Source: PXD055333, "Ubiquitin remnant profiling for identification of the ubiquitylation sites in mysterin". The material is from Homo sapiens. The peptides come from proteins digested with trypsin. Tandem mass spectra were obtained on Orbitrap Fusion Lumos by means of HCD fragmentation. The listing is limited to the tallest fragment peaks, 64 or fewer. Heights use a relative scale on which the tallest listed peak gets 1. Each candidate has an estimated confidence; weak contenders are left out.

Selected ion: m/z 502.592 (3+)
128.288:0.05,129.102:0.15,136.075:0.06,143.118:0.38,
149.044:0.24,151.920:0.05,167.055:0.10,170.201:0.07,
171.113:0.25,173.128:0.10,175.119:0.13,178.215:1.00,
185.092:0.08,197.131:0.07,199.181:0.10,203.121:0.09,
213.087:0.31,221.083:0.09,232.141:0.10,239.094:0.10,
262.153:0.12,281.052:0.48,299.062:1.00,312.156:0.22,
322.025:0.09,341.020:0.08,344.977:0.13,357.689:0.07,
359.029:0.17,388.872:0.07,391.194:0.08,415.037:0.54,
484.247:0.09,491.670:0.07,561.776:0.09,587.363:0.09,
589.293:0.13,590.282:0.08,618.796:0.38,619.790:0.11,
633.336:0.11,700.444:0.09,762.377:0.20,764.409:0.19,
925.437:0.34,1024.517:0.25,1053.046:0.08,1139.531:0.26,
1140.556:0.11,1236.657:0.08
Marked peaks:
ion	m/z
y1 +R	175.119
y2 +S	262.153
y3 +E	391.194
y4 +K[GG]	633.336
y5 +E	762.377
y6 +Y	925.437
y7 +V	1024.517
y8 +D	1139.531
y9++ +P	618.796
b2 +GI	171.113
a2	143.118
internal VPD	312.156
immonium Y	136.075
Suggested sequence: GIVPDVYEK[GG]ESR
Confidence: confident
Could also be: none close
Mods: a diglycine remnant of ubiquitin on K9; Chemical formula: C65H104N18O23; Matched intensity: 30%; Bond coverage: 10 of 11; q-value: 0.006; Protein: Dual specificity protein phosphatase 14 (DUSP14, O95147); Residues: 179-190; Termini: one end was not made by the enzyme